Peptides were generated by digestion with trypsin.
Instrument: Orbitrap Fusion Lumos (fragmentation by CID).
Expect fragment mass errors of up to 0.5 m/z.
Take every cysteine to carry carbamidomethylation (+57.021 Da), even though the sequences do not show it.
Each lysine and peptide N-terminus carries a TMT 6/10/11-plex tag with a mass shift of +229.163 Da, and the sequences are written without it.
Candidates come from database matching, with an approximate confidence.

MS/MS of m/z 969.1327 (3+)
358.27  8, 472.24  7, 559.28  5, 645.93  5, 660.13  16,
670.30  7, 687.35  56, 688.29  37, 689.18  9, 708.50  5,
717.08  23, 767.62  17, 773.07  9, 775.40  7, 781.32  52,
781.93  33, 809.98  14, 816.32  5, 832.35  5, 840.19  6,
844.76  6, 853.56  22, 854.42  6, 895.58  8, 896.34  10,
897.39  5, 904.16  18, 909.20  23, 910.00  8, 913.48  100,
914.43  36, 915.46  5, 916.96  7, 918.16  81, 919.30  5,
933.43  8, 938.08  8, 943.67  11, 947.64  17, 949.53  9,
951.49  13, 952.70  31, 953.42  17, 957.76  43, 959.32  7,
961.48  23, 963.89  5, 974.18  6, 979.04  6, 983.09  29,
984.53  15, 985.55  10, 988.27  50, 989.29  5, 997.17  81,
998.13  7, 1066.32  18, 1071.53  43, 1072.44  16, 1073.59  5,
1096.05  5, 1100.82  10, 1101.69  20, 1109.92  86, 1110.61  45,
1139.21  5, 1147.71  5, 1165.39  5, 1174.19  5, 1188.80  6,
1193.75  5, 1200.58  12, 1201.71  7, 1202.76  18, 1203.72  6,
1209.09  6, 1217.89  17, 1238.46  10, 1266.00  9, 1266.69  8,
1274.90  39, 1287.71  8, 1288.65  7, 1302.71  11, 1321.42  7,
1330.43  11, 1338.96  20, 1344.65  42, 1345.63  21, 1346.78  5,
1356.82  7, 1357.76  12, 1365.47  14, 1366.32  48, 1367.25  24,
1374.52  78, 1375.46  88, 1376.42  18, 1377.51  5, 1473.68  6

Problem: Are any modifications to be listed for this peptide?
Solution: Nope.

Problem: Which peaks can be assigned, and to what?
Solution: 358.27: b1, 472.24: b2, 559.28: b3, 660.13: b8++, 687.35: y6, 717.08: b9++, 775.40: b5, 781.32: b10++, 809.98: b11++, 816.32: y7, 832.35: b6, 853.56: b12++, 909.20: b13-H2O++, 913.48: y8, 914.43: y8 isotope, 918.16: b13++, 933.43: a7, 952.70: b14-H2O++, 961.48: b7 or b14++, 984.53: y9, 985.55: y9 isotope, 997.17: b15++, 1066.32: y18++, 1071.53: y10, 1072.44: y10 isotope, 1109.92: b17++ or y19++, 1174.19: y20++, 1200.58: y11, 1201.71: y11 isotope, 1202.76: b19++, 1217.89: y21++, 1238.46: b20++, 1274.90: y22++, 1287.71: y12, 1288.65: y12 isotope, 1344.65: y13, 1345.63: y13 isotope, 1366.32: b22++, 1473.68: y14

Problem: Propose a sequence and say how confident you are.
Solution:
  QNSESGEKNEGSESAPEGQAQQR: very high, 99%

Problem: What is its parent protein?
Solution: Y-box-binding protein 1 (Ybx1, P62961), residues 161 to 183; the same sequence is also encoded elsewhere (other genes: 4).

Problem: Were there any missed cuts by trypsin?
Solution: 1: after K8.